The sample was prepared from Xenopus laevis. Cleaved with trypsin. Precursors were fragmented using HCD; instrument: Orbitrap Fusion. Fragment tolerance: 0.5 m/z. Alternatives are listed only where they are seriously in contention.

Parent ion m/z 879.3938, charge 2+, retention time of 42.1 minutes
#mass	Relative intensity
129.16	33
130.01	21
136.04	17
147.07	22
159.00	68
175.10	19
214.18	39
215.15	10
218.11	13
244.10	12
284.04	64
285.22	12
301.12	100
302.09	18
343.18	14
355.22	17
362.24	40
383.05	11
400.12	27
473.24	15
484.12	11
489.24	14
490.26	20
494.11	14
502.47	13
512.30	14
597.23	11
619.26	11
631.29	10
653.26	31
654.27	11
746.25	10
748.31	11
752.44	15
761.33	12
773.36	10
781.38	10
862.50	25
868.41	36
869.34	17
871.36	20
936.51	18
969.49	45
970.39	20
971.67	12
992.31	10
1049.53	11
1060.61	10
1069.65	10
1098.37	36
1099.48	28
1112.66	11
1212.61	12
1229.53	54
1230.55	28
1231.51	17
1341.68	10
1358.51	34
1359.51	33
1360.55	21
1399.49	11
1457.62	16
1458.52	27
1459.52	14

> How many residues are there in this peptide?
15 residues in total.

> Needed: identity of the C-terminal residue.
Lysine (K)

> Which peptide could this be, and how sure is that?
WNVEMETSQYQGSAK 0.99

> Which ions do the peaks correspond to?
- y1-H2O, 129.16
- imm. Y, 136.04
- y1, 147.07
- y2, 218.11
- b2-NH3, 284.04
- b2, 301.12
- y4, 362.24
- b3, 400.12
- y5-NH3, 473.24
- y5, 490.26
- b4-NH3, 512.30
- y6, 653.26
- y6 isotope, 654.27
- a6, 761.33
- y7, 781.38
- y8, 868.41
- y8 isotope, 869.34
- y9, 969.49
- y9 isotope, 970.39
- y10, 1098.37
- y10 isotope, 1099.48
- y11, 1229.53
- y11 isotope, 1230.55
- y12, 1358.51
- y12 isotope, 1359.51
- y13, 1457.62

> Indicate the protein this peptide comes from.
Protein IWS1 homolog A (iws1-a, Q6DE96), residues 785 to 799; the same sequence is also encoded elsewhere (other genes: 1).

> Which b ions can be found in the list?
b2 and b3.

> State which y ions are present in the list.
y1, y2, y4, y5, y6, y7, y8, y9, y10, y11, y12 and y13.

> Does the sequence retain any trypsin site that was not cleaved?
The peptide contains none.